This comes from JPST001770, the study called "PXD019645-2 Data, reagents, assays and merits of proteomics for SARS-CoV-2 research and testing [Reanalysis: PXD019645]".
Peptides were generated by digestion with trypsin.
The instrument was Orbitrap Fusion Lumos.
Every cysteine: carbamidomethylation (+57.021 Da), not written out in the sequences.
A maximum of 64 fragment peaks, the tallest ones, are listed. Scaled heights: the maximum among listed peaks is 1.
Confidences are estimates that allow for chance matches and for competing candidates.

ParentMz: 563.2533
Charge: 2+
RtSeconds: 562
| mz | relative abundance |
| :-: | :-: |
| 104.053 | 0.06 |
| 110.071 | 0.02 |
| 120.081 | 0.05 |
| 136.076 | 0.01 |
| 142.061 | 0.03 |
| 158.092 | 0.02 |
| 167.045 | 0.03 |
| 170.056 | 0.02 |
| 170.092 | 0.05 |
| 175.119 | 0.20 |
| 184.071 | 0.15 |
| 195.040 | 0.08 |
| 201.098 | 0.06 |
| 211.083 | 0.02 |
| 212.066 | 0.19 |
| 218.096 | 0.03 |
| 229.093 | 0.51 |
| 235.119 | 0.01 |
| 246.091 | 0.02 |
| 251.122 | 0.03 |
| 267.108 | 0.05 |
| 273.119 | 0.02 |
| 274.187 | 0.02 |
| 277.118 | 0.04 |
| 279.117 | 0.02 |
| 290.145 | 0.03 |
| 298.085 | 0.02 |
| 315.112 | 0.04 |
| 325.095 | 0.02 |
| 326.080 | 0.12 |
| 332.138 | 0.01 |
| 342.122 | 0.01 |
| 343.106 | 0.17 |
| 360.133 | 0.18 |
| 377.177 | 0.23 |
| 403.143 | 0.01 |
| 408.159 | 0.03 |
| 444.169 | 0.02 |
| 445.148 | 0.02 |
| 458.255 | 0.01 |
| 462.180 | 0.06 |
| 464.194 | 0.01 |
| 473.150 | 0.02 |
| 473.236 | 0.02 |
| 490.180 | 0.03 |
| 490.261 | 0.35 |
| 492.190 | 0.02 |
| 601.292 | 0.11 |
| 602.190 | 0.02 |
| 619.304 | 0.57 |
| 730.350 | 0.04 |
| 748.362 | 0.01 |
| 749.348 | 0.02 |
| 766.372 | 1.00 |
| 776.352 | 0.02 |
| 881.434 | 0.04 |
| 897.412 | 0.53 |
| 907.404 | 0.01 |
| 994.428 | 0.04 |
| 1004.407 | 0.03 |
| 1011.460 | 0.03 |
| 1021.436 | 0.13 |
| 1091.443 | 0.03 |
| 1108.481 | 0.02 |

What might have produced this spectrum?
NNMFEISDR (99%)

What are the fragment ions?
175.119 y(1), 290.145 y(2), 377.177 y(3), 490.261 y(4), 619.304 y(5), 766.372 y(6), 897.412 y(7), 1011.460 y(8), 229.093 b(2), 360.133 b(3), 158.092 y(1)-NH3, 273.119 y(2)-NH3, 473.236 y(4)-NH3, 601.292 y(5)-H2O, 748.362 y(6)-H2O, 749.348 y(6)-NH3, 994.428 y(8)-NH3, 211.083 b(2)-H2O, 212.066 b(2)-NH3, 342.122 b(3)-H2O, 343.106 b(3)-NH3, 490.180 b(4)-NH3, 201.098 a(2), 332.138 a(3), 218.096 int. NM-CO, 246.091 int. NM, 251.122 int. MF-CO, 277.118 int. FE, 279.117 int. MF, 408.159 int. MFE, 104.053 imm(M), 120.081 imm(F)

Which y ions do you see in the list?
y1, y2, y3, y4, y5, y6, y7 and y8.